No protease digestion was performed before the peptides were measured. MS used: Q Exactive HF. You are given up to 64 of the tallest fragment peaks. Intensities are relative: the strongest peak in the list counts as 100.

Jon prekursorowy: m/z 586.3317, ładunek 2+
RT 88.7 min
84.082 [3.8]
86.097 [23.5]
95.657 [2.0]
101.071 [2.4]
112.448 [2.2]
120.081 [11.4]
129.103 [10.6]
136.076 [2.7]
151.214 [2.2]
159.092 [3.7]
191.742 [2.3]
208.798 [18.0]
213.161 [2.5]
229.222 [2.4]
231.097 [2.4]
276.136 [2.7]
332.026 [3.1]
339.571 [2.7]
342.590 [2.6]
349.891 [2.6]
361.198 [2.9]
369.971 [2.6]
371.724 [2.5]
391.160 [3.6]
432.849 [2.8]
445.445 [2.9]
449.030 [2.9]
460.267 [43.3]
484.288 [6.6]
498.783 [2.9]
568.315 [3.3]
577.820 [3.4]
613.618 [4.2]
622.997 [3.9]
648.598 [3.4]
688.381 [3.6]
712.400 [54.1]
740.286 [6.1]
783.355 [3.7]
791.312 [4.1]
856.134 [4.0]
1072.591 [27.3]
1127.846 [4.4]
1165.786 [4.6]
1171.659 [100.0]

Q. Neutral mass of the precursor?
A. The expression (m/z − 1.00728) × 2 evaluates to 1170.649 Da.

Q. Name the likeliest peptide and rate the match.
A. {"VLRDLDRER": "strong, 85%"}

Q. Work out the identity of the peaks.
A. 460.267 y3 | 688.381 y5 | 1072.591 y8 | 213.161 b2 | 484.288 b4 | 712.400 b6 | 577.820 prec-NH3^2 | 1171.659 prec | 86.097 imm L/I